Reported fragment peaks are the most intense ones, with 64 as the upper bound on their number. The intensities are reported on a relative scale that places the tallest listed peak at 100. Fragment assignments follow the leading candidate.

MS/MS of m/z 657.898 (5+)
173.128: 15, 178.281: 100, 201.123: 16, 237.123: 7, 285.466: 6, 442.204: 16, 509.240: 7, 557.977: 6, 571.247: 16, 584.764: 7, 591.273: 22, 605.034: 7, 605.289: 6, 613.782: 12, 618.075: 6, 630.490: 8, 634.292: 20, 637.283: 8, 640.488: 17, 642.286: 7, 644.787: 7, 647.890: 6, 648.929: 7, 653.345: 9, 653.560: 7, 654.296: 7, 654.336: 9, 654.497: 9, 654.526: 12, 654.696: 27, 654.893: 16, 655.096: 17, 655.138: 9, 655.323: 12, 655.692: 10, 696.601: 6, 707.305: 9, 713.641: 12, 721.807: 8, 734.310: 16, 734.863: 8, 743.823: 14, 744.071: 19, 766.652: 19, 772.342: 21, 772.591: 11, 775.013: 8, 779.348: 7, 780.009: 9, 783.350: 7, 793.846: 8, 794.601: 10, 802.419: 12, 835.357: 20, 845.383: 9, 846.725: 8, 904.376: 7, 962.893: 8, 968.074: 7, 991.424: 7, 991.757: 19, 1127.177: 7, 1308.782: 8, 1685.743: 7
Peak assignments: 442.20 y5; 571.25 y6; 734.31 y7; 835.36 y8; 991.42 y26+++; 201.12 b2; 780.01 b20+++; 772.34 y14-NH3++; 173.13 a2; 654.30 precursor-H2O^5; 654.50 precursor-NH3^5; 654.70 precursor-NH3^5 isotope; 654.89 precursor-NH3^5 2nd isotope; 655.10 precursor-NH3^5 3rd isotope; 991.76 y26+++ isotope
Leading candidate: ISIAYDMHVGDEQEHLHNM[+15.9949]TITYEGGTHA
Match confidence: 55%
Other possibilities: ISIAYDM[+15.9949]HVGDEQEHLHNMTITYEGGTHA, probability 35%
The fragments leave the site open.
From protein: Uncharacterized beta-barrel protein YwiB (ywiB, O07624)
Residues: 114-142
Measured neutral mass: 3284.454 Da

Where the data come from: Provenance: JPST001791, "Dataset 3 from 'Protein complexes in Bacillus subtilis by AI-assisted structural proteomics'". The sample under study is from Bacillus subtilis subsp. subtilis str. 168. The protease here was trypsin. Which instrument? Orbitrap Fusion Lumos.